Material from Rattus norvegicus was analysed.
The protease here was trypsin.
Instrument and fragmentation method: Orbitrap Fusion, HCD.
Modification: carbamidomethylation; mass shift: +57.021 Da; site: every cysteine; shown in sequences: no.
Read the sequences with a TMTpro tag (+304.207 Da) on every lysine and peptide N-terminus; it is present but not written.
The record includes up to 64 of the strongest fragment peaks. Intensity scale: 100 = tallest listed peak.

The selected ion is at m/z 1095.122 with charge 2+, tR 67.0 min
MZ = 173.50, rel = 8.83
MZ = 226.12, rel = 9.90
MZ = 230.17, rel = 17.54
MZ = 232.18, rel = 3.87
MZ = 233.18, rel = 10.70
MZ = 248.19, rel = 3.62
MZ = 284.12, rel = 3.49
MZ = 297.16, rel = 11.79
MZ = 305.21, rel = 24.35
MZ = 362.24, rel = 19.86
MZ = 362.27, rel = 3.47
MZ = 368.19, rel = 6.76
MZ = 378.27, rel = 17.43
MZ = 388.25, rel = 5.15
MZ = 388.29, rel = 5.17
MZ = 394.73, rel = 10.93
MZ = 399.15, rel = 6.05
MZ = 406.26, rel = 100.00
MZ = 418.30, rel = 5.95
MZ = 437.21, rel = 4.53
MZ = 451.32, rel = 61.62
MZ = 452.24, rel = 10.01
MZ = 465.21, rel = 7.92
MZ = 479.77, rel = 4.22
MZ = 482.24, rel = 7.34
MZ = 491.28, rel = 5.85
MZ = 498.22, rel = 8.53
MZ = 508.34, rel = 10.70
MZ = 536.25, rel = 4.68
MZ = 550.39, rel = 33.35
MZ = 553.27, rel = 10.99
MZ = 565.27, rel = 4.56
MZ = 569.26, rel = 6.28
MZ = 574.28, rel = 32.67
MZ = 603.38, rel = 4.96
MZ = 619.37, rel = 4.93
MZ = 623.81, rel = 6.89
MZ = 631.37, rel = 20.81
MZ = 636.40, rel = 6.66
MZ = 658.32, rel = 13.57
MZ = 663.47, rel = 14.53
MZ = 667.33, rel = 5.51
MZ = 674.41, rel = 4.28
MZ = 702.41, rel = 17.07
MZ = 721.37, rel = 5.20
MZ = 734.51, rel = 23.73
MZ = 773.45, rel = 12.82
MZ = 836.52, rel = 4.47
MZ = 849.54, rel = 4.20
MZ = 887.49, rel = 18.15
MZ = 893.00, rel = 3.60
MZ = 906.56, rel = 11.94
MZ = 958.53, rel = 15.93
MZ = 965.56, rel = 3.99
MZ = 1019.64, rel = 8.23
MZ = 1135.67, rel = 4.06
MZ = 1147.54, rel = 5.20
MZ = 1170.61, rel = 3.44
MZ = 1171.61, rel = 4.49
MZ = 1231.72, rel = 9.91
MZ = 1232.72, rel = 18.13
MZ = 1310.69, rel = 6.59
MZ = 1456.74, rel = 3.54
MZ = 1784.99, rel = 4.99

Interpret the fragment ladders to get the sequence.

Taking the precursor at m/z 1095.122 with its charge of 2+, we get a neutral mass of 2188.229 Da.

Reading from the C-terminal end, the y series starts at water plus a proton (19.018):
y1 451.32: +432.30 = K(+304.21)
y2 550.39: +99.07 = V
y3 663.47: +113.08 = L/I
y4 734.51: +71.04 = A
y5 849.54: +115.03 = D
y6 906.56: +57.02 = G
y7 1019.64: +113.08 = L/I
y9 1231.72: +212.08 = a gap consistent with D + P
Gap from the last y ion to MH+: 957.52 = residues not identified by this step

b series read N-terminus first; origin at a proton (1.007):
b1 406.26: +405.25 = T with the terminal +304.21
b3 631.37: +225.11 = a gap consistent with P + Q
b4 702.41: +71.04 = A
b5 773.45: +71.04 = A
b6 887.49: +114.04 = N
b7 958.53: +71.04 = A
b9 1170.61: +212.08 = a gap consistent with D + P

Result: T[225.11 Da]AANA[212.08 Da]LGDALVK, incomplete where a mass is shown. I and L are not distinguished.

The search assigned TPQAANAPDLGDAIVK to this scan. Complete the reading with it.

The gap of 225.11 is PQ, calculated 225.111.
The gap of 212.08 is PD, calculated 212.080.
Its calculated mass is 2188.235 Da, and the precursor gives 2188.229.

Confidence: 99%
Explained peaks: int(PQ) = 226.12, int(APD) = 284.12, int(PQA) = 297.16, cleaved tag = 305.21, int(PQAA) = 368.19, a1 = 378.27, b1 = 406.26, y1 = 451.32, int(PQAAN) = 482.24, int(PDLGD) = 498.22, y2 = 550.39, int(PQAANA) = 553.27, int(PDLGDA) = 569.26, a3 = 603.38, b3 = 631.37, y3 = 663.47, a4 = 674.41, b4 = 702.41, y4 = 734.51, b5 = 773.45, y5 = 849.54, b6 = 887.49, y6 = 906.56, b7 = 958.53, y7 = 1019.64, b9 = 1170.61, b9 isotope = 1171.61, y9 = 1231.72